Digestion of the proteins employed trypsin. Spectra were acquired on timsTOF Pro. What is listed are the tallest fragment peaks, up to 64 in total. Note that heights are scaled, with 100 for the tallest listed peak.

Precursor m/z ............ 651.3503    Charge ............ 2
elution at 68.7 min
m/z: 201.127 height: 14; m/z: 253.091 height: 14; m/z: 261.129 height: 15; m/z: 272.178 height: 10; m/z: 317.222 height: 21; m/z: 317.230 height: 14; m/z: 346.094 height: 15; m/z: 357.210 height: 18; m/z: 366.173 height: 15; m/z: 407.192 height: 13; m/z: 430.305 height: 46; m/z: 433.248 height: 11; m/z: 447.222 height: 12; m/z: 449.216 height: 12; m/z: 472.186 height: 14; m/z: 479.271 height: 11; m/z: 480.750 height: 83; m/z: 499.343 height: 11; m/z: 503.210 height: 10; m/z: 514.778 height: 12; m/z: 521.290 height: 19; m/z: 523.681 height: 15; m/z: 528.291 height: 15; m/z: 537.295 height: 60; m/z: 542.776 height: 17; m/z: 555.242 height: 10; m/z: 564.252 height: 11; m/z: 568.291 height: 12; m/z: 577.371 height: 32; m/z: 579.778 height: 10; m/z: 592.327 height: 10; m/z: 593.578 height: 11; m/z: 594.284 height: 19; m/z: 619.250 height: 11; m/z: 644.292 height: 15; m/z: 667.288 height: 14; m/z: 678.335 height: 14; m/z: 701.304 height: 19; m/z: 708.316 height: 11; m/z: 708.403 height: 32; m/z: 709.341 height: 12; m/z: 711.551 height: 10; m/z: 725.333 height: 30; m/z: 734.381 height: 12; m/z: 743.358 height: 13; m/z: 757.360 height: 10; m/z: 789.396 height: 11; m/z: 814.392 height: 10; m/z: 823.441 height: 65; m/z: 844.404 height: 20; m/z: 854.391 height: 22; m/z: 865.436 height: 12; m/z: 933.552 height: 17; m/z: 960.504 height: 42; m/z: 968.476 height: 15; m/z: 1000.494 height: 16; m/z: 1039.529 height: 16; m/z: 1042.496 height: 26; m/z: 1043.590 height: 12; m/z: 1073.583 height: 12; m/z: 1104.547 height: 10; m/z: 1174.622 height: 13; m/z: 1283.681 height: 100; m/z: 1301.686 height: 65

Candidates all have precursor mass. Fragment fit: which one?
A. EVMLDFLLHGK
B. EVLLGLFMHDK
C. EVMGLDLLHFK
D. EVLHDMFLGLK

The peptide is EVLHDMFLGLK (D).

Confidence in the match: very strong, 99%
Ion assignments: a(2) (201.127), y(3) (317.222), y(4) (430.305), y(8) 2+ (480.750), y(9)-H2O 2+ (528.291), y(9) 2+ (537.295), y(5) (577.371), b(5) (594.284), y(6) (708.403), b(6) (725.333), y(7) (823.441), b(7)-H2O (854.391), y(8) (960.504), b(9) (1042.496), y(9) (1073.583)